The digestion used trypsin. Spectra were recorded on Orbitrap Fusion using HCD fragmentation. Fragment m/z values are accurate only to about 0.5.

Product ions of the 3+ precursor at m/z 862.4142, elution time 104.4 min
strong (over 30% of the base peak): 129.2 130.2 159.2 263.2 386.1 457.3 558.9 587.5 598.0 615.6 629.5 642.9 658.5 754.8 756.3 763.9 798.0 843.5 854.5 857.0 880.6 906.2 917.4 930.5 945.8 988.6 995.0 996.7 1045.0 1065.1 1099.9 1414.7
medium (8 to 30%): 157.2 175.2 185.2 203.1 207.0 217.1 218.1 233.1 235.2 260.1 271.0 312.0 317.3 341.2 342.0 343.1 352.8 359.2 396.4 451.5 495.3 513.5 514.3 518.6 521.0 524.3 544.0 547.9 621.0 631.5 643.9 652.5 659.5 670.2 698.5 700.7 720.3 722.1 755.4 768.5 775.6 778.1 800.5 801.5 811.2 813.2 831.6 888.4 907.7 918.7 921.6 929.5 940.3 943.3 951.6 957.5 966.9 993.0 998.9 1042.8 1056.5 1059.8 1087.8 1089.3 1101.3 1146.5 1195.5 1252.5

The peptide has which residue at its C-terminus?
Residue: lysine (K).

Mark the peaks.
a1 or y1-H2O (129.2), b1 (157.2), imm(W) (159.2), y2 (218.1), y3 (317.3), b3 (386.1), b4 (457.3), y6 (658.5), y6 13C (659.5), b11-H2O²⁺ (698.5), b12²⁺ (763.9), y7-H2O (768.5), y8 (917.4), y9 (988.6), y18²⁺ (1065.1)

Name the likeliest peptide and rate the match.
[Carbamyl]-LNDAGVWHYWQIAAMQPEDVAK (0.90)

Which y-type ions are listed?
y2, y3, y6, y8, y9 and y18.

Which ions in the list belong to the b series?
b1, b3, b4 and b12.

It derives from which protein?
Small ribosomal subunit protein uS2 (rpsB, A9W4G3), residues 305 to 326.